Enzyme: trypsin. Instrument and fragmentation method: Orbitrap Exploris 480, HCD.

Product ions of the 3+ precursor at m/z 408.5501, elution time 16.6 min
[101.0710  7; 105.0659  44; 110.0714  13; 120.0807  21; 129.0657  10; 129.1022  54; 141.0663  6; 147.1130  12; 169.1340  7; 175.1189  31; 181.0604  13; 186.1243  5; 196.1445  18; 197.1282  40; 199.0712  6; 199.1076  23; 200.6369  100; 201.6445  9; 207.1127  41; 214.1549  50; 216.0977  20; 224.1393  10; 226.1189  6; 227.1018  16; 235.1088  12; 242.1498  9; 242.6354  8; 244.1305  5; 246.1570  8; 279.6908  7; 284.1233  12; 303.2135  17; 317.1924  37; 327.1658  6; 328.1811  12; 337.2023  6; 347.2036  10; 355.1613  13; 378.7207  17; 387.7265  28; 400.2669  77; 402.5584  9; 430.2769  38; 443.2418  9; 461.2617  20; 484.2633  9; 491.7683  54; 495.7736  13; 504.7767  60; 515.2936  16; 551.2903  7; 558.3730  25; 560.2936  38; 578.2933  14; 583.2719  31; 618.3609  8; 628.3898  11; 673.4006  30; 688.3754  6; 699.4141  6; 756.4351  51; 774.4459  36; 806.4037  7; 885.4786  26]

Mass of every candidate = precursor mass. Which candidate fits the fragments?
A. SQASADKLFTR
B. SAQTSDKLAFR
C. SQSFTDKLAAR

SQSFTDKLAAR, option C. b and y ions with a match: 3 for A, 1 for B and 13 for C.

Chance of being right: 99%
Explained peaks: y1 (175.1189); y2 (246.1570); y3 (317.1924); y4 (430.2769); y5 (558.3730); y5(2+) (279.6908); y6 (673.4006); y6(2+) (337.2023); y7 (774.4459); y7(2+) (387.7265); y8(2+) (461.2617); y9(2+) (504.7767); b2 (216.0977); y7-H2O (756.4351); y7-H2O(2+) (378.7207); y9-H2O(2+) (495.7736); y10-NH3(2+) (560.2936); b2-NH3 (199.0712); immonium Q (101.0710); immonium F (120.0807)
Apparently also in the isolation window: QLPEGALDPKR (3+), giving b2 (242.1498); y2 (303.2135); y3 (400.2669); y4 (515.2936); y6 (699.4141); y8 (885.4786)